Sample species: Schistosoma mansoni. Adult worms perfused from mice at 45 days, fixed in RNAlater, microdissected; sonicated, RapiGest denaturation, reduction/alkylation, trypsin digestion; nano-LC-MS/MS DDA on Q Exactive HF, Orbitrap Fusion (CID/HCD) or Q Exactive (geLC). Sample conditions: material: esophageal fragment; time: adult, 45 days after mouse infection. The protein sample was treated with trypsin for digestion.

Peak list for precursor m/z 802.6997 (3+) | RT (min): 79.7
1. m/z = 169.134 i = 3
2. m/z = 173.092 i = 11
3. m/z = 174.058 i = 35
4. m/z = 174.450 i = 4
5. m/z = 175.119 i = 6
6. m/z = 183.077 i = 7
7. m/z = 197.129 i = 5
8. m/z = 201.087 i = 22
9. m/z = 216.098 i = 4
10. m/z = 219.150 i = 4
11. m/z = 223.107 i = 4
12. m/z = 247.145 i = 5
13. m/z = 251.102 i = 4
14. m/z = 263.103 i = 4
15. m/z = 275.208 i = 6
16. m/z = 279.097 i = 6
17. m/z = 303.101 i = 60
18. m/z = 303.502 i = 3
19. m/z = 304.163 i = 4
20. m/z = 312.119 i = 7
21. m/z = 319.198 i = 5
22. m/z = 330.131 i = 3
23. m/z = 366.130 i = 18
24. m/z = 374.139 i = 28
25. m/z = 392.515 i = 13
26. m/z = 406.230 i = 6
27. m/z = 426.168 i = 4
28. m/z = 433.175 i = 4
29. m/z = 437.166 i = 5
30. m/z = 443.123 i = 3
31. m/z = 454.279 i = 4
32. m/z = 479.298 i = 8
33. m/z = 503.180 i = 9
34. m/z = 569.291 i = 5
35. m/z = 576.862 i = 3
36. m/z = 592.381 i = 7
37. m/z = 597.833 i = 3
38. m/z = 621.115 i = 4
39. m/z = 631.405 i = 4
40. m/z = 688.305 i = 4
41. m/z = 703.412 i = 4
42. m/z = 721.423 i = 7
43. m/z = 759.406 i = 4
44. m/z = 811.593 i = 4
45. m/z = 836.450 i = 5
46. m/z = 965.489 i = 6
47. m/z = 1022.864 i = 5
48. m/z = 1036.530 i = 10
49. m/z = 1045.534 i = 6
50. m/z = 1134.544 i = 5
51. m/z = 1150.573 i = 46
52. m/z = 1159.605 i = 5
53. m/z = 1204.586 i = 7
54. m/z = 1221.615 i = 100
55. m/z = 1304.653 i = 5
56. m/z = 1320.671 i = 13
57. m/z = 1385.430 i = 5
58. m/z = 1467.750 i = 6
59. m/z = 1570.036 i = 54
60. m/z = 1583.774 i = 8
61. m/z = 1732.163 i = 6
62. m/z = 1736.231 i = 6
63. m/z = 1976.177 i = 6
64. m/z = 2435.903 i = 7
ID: (ac)-MEAEASYDFVANAEDELGFKK
How sure: 99%
Chemical formula: C106H156N24O38S
Precursor mass error: +1.6 ppm
Bond coverage: 15 of 20
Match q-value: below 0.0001
Observed mass: 2405.077 Da
Order not fixed by the main ion series: A5-D8, G18-F19
Identified fragments: y2 at 275.21, y4 at 479.30, y5 at 592.38, y6 at 721.42, y7 at 836.45, y8 at 965.49, y9 at 1036.53, y10 at 1150.57, y11 at 1221.62, y12 at 1320.67, y13 at 1467.75, b1 at 174.06, b2 at 303.10, b3 at 374.14, b4 at 503.18, y6-H2O at 703.41, y11-NH3 at 1204.59, internal-EA-CO at 173.09, internal-EA-H2O at 183.08, internal-EA at 201.09, internal-FV-CO at 219.15, internal-SY-CO at 223.11, internal-FV at 247.15, internal-SY at 251.10, internal-DF at 263.10, internal-YD at 279.10, internal-EAE-H2O at 312.12, internal-EAE at 330.13, internal-SYD at 366.13, internal-YDF at 426.17, internal-ASYD at 437.17